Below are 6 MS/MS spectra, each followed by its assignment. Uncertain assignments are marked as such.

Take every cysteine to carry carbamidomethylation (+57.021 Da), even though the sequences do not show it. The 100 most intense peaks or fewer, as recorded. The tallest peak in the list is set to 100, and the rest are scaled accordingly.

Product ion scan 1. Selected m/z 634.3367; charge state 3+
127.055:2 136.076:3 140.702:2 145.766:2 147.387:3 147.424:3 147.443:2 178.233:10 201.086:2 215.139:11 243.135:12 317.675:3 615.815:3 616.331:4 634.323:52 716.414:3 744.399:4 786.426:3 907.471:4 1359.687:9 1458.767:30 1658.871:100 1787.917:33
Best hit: IESIVESLRDELAAAQ(deam)R (moderate, 75%)
Marked peaks: 1359.687 y12; 1458.767 y13; 786.426 y14++; 1658.871 y15; 1787.917 y16; 243.135 b2; 215.139 a2; 201.086 int(AQ(deam))

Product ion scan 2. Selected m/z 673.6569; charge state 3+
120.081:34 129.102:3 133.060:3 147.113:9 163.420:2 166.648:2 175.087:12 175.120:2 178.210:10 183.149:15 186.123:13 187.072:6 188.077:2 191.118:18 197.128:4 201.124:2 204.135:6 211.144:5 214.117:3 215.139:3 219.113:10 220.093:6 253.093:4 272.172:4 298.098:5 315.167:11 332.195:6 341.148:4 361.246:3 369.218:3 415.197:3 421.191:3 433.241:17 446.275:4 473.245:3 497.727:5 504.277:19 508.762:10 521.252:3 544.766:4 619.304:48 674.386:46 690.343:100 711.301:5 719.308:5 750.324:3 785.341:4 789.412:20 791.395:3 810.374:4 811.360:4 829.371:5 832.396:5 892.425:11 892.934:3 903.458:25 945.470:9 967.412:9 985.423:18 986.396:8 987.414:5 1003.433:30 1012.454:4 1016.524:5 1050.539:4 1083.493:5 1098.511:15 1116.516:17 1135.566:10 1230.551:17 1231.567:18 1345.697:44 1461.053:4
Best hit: FAW(ox)VGHDSSINVADATQGK (moderate, 75%)
Marked peaks: 147.113 y1; 204.135 y2; 332.195 y3; 433.241 y4; 504.277 y5; 619.304 y6; 690.343 y7; 789.412 y8; 903.458 y9; 1016.524 y10; 508.762 y10++; 219.113 b2; 421.191 b3; 829.371 b7; 1003.433 b9; 1116.516 b10; 1230.551 b11; 129.102 y1-H2O; 186.123 y2-H2O; 315.167 y3-NH3; 791.395 y16-NH3++; 892.425 y17-NH3++; 811.360 b7-H2O; 985.423 b9-H2O; 1098.511 b10-H2O; 785.341 b15-NH3++; 191.118 a2; 187.072 int(AD); 201.124 int(SI); 214.117 int(NV); 253.093 int(HD); 120.081 imm F; 892.934 y17-NH3++ isotope

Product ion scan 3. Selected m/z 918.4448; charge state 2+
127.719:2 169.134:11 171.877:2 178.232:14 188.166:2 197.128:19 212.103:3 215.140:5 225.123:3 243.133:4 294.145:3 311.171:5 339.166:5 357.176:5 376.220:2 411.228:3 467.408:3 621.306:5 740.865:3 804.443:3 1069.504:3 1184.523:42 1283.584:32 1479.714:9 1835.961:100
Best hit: ELNPVVN(deam)SDVFNMQTK (high, 90%)
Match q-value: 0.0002
Marked peaks: 376.220 y3; 621.306 y5; 1069.504 y9; 1184.523 y10; 1283.584 y11; 1479.714 y13; 243.133 b2; 357.176 b3; 225.123 b2-H2O; 339.166 b3-H2O; 215.140 a2; 311.171 int(NPV)

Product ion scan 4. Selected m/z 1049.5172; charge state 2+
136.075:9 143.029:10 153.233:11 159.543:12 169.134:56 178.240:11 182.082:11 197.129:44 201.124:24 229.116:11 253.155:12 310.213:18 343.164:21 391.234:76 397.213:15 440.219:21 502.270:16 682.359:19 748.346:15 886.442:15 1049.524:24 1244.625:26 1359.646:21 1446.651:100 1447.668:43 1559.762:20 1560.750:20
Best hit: DLNPVISN(deam)NLMGFYQPFK (high, 90%) or DLNPVISNN(deam)LMGFYQPFK (very low, 10%)
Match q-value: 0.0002
Marked peaks (best match): 391.234 y3; 682.359 y5; 886.442 y7; 1244.625 y10; 1359.646 y11; 1446.651 y12; 1559.762 y13; 229.116 b2; 343.164 b3; 440.219 b4; 502.270 y4-NH3; 201.124 a2; 1049.524 parent++; 169.134 int(PV-CO); 197.129 int(PV); 310.213 int(PVI); 136.075 imm Y

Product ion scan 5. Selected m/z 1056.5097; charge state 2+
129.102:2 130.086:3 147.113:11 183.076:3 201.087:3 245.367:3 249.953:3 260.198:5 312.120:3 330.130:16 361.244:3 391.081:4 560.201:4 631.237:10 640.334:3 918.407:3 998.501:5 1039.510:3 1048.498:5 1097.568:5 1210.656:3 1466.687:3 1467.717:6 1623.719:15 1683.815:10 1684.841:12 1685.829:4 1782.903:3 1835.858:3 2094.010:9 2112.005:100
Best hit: EAEVSEEQIVNMIEQTIK and a sodium ion in place of a proton (+21.982 Da), position not fixed by the fragments (high, 90%)
Marked peaks: 147.113 y1; 260.198 y2; 361.244 y3; 640.334 y5; 998.501 y8; 1097.568 y9; 1210.656 y10; 1683.815 y14; 1782.903 y15; 201.087 b2; 330.130 b3; 1623.719 b14; 129.102 y1-H2O; 130.086 y1-NH3; 183.076 b2-H2O; 312.120 b3-H2O

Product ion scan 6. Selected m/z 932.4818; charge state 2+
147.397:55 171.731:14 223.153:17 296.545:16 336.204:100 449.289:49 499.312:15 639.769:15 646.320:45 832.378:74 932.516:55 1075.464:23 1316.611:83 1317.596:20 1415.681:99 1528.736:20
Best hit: VVHLVGAIQN(deam)ADVGEEGR (high, 90%)
Marked peaks: 646.320 y6; 832.378 y8; 1075.464 y10; 1316.611 y13; 1415.681 y14; 1528.736 y15; 336.204 b3; 449.289 b4

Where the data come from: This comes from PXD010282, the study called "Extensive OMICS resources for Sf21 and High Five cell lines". Species in the dataset: Spodoptera frugiperda and Trichoplusia ni. For digestion, trypsin was used. Fragment m/z values are singly charged equivalents where a charge could be assigned, and as recorded otherwise.